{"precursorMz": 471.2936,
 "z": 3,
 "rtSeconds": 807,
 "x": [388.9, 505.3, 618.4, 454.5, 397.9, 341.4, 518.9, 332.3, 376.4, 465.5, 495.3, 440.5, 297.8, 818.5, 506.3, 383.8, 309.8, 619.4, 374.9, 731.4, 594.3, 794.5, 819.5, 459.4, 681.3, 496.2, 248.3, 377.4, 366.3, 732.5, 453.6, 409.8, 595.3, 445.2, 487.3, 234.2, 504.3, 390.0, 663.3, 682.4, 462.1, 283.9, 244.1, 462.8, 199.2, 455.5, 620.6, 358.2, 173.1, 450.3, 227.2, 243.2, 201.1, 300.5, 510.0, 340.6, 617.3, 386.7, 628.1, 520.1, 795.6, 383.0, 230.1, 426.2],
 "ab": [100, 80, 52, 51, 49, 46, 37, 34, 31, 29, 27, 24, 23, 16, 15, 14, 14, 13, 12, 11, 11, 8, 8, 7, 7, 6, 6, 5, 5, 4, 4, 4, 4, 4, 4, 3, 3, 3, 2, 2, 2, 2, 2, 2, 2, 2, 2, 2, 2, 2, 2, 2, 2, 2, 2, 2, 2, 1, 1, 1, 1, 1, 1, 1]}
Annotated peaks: 376.4 y1 | 505.3 y2 | 618.4 y3 | 309.8 y3²⁺ | 731.4 y4 | 366.3 y4²⁺ | 818.5 y5 | 409.8 y5²⁺ | 459.4 y6²⁺ | 495.3 b2 | 248.3 b2²⁺ | 594.3 b3 | 297.8 b3²⁺ | 681.3 b4 | 341.4 b4²⁺ | 794.5 b5 | 397.9 b5²⁺ | 454.5 b6²⁺ | 518.9 b7²⁺ | 487.3 y2-H2O | 332.3 b4-H2O²⁺ | 388.9 b5-H2O²⁺ | 465.5 prec-H2O³⁺ | 377.4 y1 M+1 | 496.2 b2 M+1 | 506.3 y2 M+1 | 595.3 b3 M+1 | 619.4 y3 M+1 | 682.4 b4 M+1 | 732.5 y4 M+1 | 795.6 b5 M+1 | 819.5 y5 M+1
Proposed sequence: [TMT6plex]-QHVSIIEK[TMT6plex]
Estimated confidence: confident
Modifications: a TMT 6/10/11-plex tag on the N-terminus and a TMT 6/10/11-plex tag on K8
Calculated monoisotopic mass: 1410.8600 Da
Backbone bonds with an ion: 6 of 7
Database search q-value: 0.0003
Order not shown by the fragments: Q1-H2

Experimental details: The biological material was derived from Homo sapiens. Experimental condition: material: cells (streptavidin-enriched proximity-labeled proteins); genotype: doxycycline-inducible AT1R-APEX overexpression; extract: biotin-streptavidin enrichment; method: TMT multiplexed labeling, Orbitrap. Protein digestion was performed with trypsin. For these spectra the fragmentation method was CID. Fragment m/z values are accurate only to about 0.5.